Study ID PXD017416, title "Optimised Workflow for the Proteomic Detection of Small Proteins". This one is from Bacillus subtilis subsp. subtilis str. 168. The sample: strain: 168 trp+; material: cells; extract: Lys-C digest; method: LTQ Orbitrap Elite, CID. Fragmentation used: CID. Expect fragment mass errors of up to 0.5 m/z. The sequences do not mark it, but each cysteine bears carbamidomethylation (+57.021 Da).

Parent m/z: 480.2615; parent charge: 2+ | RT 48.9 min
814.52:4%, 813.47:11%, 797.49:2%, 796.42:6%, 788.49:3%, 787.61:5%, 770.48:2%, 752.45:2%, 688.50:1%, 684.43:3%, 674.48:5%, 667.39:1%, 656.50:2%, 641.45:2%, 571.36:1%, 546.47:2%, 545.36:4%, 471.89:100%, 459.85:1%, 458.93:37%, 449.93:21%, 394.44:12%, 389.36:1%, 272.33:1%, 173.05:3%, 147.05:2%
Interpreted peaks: y6++ = 394.44, b6 = 813.47, b6-NH3 = 796.42, y6 = 787.61, y5 = 674.48, y4 = 545.36, b6 isotope = 814.52, y6 isotope = 788.49, b5 = 684.43, b1 = 173.05, b6-NH3 isotope = 797.49, y6-NH3 = 770.48, y4 isotope = 546.47, b4 = 571.36, y3 = 389.36, b5-NH3 = 667.39
Rank 1: (carb)-ELERLEK [good, 90%]
PTMs: carbamylation on the N-terminus | Elemental formula: C40H70N12O15 | Calculated monoisotopic mass: 958.5084 Da | Precursor error: +0.1 ppm | Share of listed intensity explained: 28% | Bonds covered: 6 of 6 | Residues whose order the peaks leave open: none